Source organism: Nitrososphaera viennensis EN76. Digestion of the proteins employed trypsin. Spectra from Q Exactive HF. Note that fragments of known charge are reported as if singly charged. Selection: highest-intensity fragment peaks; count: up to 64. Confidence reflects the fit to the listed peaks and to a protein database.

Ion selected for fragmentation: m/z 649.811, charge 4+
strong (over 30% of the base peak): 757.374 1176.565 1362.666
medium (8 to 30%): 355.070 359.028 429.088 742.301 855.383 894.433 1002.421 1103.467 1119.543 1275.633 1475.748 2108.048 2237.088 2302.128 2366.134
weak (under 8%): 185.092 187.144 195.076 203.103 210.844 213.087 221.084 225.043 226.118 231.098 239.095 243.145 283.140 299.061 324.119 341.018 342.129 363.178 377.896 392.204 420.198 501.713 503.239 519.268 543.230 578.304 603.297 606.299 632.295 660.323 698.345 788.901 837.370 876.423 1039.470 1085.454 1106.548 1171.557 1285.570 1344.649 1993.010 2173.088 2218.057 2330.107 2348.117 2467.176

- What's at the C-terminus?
  Arginine [R].

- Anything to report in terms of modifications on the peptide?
  Yes, list oxidation on M8.

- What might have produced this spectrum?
  ETEEDRLM[+15.9949]TLSVGPQHPGSGHFR
Estimated probability: 0.99

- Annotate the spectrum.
  - 603.297: y5
- 660.323: y6
- 757.374: y7
- 894.433: y8
- 1119.543: y10
- 1176.565: y11
- 1275.633: y12
- 1362.666: y13
- 1475.748: y14
- 788.901: y15²⁺
- 1993.010: y18
- 2108.048: y19
- 2237.088: y20
- 2366.134: y21
- 2467.176: y22
- 231.098: b2
- 876.423: y8-H2O
- 503.239: y9-NH3²⁺
- 1344.649: y13-H2O
- 2173.088: y20-CH4SO
- 2302.128: y21-CH4SO
- 2348.117: y21-H2O
- 213.087: b2-H2O
- 342.129: b3-H2O
- 742.301: b6-H2O
- 855.383: b7-H2O
- 1002.421: b8-H2O
- 501.713: b8-H2O²⁺
- 1103.467: b9-H2O
- 203.103: a2
- 226.118: internal PQ
- 283.140: internal GPQ
- 363.178: internal PQH
- 420.198: internal GPQH

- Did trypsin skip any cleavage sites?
  Missed cleavages: 1; C-terminal to R6.

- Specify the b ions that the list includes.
  b2.